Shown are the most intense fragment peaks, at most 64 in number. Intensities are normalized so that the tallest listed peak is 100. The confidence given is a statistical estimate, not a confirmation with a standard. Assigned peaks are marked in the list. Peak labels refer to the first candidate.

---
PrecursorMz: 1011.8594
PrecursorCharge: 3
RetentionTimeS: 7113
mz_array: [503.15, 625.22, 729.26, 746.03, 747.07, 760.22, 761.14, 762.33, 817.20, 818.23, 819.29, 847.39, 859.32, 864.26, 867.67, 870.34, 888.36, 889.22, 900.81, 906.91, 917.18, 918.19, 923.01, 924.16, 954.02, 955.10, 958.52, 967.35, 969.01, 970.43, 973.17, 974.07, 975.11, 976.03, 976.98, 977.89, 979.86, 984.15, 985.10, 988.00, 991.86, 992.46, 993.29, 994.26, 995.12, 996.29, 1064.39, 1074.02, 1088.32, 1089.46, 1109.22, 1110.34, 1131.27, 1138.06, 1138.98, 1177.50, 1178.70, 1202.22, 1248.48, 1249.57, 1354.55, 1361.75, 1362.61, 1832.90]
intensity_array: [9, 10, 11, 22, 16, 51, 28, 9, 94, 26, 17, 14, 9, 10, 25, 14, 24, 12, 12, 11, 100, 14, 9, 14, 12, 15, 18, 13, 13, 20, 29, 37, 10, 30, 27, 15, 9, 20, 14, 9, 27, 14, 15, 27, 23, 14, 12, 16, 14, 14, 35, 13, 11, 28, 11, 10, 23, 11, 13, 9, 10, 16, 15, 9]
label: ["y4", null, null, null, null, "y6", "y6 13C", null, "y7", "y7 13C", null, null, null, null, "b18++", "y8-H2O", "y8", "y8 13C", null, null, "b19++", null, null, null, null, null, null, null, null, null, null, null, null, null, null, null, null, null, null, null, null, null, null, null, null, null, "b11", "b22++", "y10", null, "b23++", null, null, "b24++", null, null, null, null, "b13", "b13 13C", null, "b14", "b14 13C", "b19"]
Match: LPLGAAVEIEAIALSGDLVIAEAGPC(+57.02)PC(+57.02)AR (90%)
Bond coverage: 10 of 29 | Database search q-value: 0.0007 | Precursor neutral mass: 3032.556 Da

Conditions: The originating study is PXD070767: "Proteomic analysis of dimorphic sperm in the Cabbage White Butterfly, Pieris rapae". Taxon: Pieris rapae rapae. Conditions of this sample: health: wild-caught adult male. Digestion was done with trypsin. Which instrument and fragmentation? Orbitrap Fusion Lumos and CID. Fragment masses are of low resolution, good to about 0.5 m/z.